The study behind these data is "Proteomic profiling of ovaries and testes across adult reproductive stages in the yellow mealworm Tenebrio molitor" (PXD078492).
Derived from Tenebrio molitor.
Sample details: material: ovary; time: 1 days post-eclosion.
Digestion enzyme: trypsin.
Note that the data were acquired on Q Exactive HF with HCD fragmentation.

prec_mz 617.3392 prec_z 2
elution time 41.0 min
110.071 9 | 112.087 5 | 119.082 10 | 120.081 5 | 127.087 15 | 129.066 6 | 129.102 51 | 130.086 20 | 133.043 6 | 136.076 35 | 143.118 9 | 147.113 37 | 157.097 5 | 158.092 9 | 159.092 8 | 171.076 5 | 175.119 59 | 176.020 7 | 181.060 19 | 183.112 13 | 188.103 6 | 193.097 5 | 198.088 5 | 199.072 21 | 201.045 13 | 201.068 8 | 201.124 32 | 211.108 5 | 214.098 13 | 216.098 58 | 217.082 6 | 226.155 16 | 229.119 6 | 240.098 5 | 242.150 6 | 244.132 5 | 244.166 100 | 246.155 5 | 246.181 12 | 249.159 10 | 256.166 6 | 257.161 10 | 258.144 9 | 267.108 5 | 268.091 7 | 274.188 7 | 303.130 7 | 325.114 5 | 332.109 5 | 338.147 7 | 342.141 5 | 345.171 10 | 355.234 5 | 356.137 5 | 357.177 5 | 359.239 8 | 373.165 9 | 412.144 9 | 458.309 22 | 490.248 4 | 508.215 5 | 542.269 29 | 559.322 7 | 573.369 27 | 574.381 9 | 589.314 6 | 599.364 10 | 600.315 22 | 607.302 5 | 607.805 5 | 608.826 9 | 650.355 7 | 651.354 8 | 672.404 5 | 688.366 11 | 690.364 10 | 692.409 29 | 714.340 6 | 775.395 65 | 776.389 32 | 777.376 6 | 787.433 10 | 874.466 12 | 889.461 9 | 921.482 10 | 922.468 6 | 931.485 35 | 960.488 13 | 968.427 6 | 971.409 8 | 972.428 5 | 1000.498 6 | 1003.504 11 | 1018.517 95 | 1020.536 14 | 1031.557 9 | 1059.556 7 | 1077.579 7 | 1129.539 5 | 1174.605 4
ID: [Carbamidomethyl]-RVNDYALAVR, 0.70; something else, 0.30
Measured neutral mass: 1232.664 Da
Fragment matches:
| m/z | ion |
|---|---|
| 112.087 | imm. R-NH3 |
| 136.076 | imm. Y |
| 158.092 | y1-NH3 |
| 175.119 | y1 |
| 257.161 | y2-NH3 |
| 274.188 | y2 |
| 458.309 | y4 |
| 542.269 | b4 |
| 608.826 | precursor-NH3^2+ |
| 692.409 | y6 |
| 889.461 | b7 |
| 921.482 | y8 |
| 960.488 | b8 |
| 1020.536 | y9 |
| 1031.557 | a9 |
| 1059.556 | b9 |